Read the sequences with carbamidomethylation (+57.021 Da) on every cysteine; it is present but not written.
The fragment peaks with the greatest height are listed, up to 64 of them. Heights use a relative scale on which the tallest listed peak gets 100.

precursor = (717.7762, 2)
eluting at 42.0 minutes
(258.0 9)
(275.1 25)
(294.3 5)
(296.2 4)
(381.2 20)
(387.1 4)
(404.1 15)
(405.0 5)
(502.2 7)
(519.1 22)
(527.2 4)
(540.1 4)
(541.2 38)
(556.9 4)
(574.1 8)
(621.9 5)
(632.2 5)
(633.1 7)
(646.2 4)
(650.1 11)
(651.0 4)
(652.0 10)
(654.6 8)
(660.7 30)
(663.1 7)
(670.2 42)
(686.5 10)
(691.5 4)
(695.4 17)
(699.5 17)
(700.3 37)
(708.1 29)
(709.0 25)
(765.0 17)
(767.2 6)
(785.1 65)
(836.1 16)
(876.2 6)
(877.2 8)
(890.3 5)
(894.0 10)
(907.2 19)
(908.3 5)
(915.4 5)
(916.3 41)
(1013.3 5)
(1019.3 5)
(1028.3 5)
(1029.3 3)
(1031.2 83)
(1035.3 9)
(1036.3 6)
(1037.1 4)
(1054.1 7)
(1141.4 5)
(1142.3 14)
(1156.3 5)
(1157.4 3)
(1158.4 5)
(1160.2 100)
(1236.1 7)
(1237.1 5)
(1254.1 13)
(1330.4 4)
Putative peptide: NCEDMDECSIR(+6)
ID confidence: 0.99
Other contenders: none found
Molecular formula: C46[13C]6H85N17O24S3 | Mass error: +4.3 ppm | Share of listed intensity explained: 67% | Backbone bonds with an ion: 10 of 10 | Organism: Mus musculus | Neutral mass: 1433.538 Da | Residues the ladder does not order: none
Explained peaks: 258.0 -> b2-NH3, 275.1 -> b2, 381.2 -> y3, 387.1 -> b3-NH3, 404.1 -> b3, 405.0 -> b3 iso1, 502.2 -> b4-NH3, 519.1 -> b4, 541.2 -> y4, 632.2 -> b5-H2O, 633.1 -> b5-NH3, 650.1 -> b5, 651.0 -> b5 iso1, 660.7 -> y10^2, 670.2 -> y5, 765.0 -> b6, 767.2 -> y6-H2O, 785.1 -> y6, 876.2 -> b7-H2O, 877.2 -> b7-NH3, 894.0 -> b7, 916.3 -> y7, 1013.3 -> y8-H2O, 1031.2 -> y8, 1054.1 -> b8, 1141.4 -> b9, 1142.3 -> y9-H2O, 1160.2 -> y9, 1254.1 -> b10

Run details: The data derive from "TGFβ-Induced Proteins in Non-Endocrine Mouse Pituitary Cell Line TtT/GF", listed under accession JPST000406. The analysed material came from Mus musculus. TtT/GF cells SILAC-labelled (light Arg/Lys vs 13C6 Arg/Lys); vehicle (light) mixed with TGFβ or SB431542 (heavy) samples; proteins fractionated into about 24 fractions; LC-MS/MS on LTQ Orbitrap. Recorded for this sample: strain: TtT/GF; material: cultured cells; silac mix: vehicle (light) and SB431542 TGFβ receptor I inhibitor (heavy); fraction: fraction 1. The digest was prepared with trypsin. Acquisition instrument: LTQ Orbitrap. Expect fragment mass errors of up to 0.5 m/z.